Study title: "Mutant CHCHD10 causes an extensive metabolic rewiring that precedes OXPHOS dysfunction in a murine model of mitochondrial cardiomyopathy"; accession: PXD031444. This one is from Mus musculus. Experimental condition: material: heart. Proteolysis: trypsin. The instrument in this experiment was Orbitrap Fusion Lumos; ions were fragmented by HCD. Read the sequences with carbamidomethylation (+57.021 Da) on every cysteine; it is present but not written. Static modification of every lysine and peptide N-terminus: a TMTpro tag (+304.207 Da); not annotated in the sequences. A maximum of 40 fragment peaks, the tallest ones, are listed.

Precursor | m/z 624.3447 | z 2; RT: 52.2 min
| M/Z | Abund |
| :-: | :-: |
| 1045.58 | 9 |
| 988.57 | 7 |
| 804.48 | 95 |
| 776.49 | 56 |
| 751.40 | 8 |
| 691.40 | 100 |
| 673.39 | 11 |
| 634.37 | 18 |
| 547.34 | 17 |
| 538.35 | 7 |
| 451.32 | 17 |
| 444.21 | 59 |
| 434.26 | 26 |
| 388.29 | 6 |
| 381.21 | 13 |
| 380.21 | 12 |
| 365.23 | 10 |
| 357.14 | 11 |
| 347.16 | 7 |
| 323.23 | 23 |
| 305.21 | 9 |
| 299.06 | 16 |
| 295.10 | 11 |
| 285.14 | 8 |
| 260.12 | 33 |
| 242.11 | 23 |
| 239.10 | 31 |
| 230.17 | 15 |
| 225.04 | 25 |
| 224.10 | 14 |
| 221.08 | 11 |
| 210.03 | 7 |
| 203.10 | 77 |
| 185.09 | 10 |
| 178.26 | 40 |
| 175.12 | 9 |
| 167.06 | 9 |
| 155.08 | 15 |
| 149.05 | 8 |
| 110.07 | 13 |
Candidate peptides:
1. ELSGLPSGPS, 0.99
Formula: C48[13C]7H91N11[15N]2O19 | Calculated monoisotopic mass: 1246.6730 Da | Share of listed intensity explained: 64% | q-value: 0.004 | Protein's organism: Mus musculus | Measured neutral mass: 1246.675 Da
Marked peaks: 203.10 (y2), 260.12 (y3), 347.16 (y4), 444.21 (y5), 434.26 (b1), 547.34 (b2), 634.37 (b3), 691.40 (b4), 804.48 (b5), 988.57 (b7), 1045.58 (b8), 185.09 (y2-H2O), 242.11 (y3-H2O), 673.39 (b4-H2O), 776.49 (a5), 155.08 (GP internal), 305.21 (tag ion)